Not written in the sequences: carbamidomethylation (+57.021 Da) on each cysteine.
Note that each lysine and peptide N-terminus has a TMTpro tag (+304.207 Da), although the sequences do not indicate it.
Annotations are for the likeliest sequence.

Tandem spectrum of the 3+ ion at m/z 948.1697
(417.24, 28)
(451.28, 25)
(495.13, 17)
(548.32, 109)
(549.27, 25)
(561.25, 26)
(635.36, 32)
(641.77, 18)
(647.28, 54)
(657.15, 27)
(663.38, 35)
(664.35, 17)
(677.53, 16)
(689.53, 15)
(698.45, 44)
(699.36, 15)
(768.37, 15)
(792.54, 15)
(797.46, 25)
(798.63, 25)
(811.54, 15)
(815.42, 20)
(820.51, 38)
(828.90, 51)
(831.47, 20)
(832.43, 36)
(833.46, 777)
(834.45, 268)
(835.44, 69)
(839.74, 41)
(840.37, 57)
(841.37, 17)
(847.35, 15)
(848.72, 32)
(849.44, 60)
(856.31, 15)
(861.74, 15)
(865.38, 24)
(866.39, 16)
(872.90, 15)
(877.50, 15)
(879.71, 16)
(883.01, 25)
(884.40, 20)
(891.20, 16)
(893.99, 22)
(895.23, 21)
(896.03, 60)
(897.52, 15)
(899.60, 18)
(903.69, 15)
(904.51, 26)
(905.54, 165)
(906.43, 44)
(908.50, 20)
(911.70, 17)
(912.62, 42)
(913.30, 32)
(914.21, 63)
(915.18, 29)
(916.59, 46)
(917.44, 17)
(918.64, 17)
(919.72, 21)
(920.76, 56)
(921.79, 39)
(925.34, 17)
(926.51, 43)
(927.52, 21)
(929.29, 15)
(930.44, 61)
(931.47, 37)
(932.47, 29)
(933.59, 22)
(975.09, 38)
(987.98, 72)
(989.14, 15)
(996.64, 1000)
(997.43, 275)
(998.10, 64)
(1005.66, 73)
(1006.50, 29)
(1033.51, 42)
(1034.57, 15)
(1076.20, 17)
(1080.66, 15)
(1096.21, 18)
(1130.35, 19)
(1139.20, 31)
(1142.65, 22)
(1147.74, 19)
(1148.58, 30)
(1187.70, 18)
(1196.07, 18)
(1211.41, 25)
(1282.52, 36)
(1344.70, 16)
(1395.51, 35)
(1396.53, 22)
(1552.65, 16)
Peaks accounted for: y1 (451.28); y2 (548.32); y3 (635.36); y5 (833.46); y7 (1033.51); b4 (663.38); b6 (865.38); b10 (1211.41); b11 (1282.52); b12 (1395.51); b14++ (820.51); b16++ (905.54); b18++ (1005.66); b18-H2O++ (996.64); y2 13C (549.27); b4 13C (664.35); y5 13C (834.45); b6 13C (866.39); y7 13C (1034.57); b12 13C (1396.53)
Suggested sequence: GDSVSDSGSDALR[+0.9840]SGLTVPTSPK
Confidence: probable
Modified residues: citrullination on R13 | Monoisotopic mass: 2841.4853 Da | Bond coverage: 11 of 22 | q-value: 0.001 | From protein: Programmed cell death protein 4 (PDCD4, Q53EL6) | Taxon: Homo sapiens | Observed mass: 2841.487 Da

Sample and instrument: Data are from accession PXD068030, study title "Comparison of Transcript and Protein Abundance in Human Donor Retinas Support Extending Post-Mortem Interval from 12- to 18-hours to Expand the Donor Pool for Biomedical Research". The sample analysed here came from Homo sapiens. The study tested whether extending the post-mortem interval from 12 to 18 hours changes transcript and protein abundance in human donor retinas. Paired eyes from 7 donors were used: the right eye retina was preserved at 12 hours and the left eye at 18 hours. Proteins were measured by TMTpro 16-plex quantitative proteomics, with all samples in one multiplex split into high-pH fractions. Sample details: material: retina (macular punch inferior to fovea); mixed in multiplex: post-mortem interval 12 h and 18 h, 7 donors; fraction: high pH fraction 22% acetonitrile. Protein cleavage by trypsin. Fragmentation was carried out by CID, with Orbitrap Eclipse as the instrument. The fragment scans are low resolution (about ±0.5 m/z).